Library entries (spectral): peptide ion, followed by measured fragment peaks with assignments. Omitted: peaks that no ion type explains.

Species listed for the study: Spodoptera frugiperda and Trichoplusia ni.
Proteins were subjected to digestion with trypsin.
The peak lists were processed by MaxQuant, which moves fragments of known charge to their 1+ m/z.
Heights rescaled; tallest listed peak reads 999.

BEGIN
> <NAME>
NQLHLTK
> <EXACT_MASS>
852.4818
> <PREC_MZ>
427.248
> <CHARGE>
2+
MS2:
129.102 [515][y1-H2O] 130.086 [340][y1-NH3]
147.113 [501][y1] 223.156 [195][int(LH-CO)]
226.082 [367][b2-NH3] 230.149 [98][y2-H2O]
243.109 [579][b2] 248.160 [504][y2]
249.656 [34][y4++] 251.150 [867][int(LH)]
334.188 [79][int(HLT-H2O)] 339.169 [79][b3-NH3]
343.235 [70][y3-H2O] 352.201 [109][int(HLT)]
356.195 [153][b3] 361.248 [462][y3]
361.716 [279][y6-NH3++] 364.234 [417][int(LHL)]
379.210 [132][int(QLH)] 476.225 [81][b4-NH3]
480.294 [125][y4-H2O] 493.246 [286][b4]
498.305 [608][y4] 606.333 [112][b5]
611.389 [999][y5] 722.418 [151][y6-NH3]
739.449 [177][y6]
END
ID confidence: 0.99

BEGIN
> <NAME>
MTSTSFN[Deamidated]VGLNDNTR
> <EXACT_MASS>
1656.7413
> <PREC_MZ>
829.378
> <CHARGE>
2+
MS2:
175.119 [38][y1] 205.101 [117][a2]
215.084 [63][b2-H2O] 233.095 [123][b2]
302.116 [110][b3-H2O] 390.210 [139][y3]
403.164 [33][b4-H2O] 619.278 [144][y5]
732.363 [45][y6] 789.387 [999][y7]
888.455 [706][y8] 986.463 [54][y9-NH3]
1003.481 [710][y9] 1150.551 [415][y10]
1237.582 [342][y11] 1338.624 [102][y12]
1425.662 [261][y13]
END
ID confidence: 0.99